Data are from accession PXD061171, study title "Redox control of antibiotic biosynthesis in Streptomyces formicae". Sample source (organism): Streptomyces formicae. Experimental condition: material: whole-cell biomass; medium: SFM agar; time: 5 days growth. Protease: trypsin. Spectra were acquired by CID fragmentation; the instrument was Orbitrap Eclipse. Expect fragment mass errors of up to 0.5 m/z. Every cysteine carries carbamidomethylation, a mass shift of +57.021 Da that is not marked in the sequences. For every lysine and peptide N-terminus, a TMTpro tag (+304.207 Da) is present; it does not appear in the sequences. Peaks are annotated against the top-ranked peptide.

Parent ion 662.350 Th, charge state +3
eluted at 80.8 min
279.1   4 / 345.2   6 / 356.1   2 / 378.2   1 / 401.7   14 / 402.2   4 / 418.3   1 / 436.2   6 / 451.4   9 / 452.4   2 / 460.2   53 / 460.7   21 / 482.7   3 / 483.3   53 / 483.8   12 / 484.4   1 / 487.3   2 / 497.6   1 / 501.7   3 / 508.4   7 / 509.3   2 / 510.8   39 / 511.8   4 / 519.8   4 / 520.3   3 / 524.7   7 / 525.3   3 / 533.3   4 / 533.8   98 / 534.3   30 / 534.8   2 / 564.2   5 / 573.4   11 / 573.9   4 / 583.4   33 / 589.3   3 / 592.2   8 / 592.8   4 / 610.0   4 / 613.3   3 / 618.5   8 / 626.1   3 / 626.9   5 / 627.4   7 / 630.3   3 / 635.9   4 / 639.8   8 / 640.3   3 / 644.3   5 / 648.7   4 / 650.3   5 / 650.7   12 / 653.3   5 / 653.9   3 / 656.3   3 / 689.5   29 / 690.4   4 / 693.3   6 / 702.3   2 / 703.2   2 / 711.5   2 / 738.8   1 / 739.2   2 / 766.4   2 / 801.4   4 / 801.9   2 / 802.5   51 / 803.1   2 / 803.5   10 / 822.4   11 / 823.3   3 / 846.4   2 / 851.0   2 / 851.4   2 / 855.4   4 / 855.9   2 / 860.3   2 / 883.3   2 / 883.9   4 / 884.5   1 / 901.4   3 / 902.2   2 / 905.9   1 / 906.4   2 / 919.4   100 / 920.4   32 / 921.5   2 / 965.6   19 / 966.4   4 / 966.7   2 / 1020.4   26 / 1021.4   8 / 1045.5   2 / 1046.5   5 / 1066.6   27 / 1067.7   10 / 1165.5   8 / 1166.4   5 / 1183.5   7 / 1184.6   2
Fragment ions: 436.2 is y3+ +CTR | 564.2 is y4+ +Q | 693.3 is y5+ +E | 822.4 is y6+ +E | 919.4 is y7+ +P | 460.2 is y7++ | 1020.4 is y8+ +T | 510.8 is y8++ | 1183.5 is y9+ +Y | 592.2 is y9++ | 618.5 is b3+ +LSL | 689.5 is b4+ +A | 802.5 is b5+ +L | 401.7 is b5++ | 965.6 is b6+ +Y | 483.3 is b6++ | 1066.6 is b7+ +T | 533.8 is b7++ | 855.4 is b12++ | 451.4 is y7-H2O++ | 1165.5 is y9-H2O+ | 583.4 is y9-H2O++ | 573.4 is b8-H2O++ | 690.4 is b4+ isotope | 823.3 is y6+ isotope | 920.4 is y7+ isotope | 966.4 is b6+ isotope | 1021.4 is y8+ isotope | 1067.7 is b7+ isotope | 1184.6 is y9+ isotope
Ranking:
  LSLALYTPEEQCTR [0.99]
Mods: only the fixed ones | Chemical formula: C80[13C]7H142N20[15N]2O28S | Calculated monoisotopic mass: 1984.0260 Da | Backbone bonds with an ion: 10 of 13 | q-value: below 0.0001 | Species: Streptomyces formicae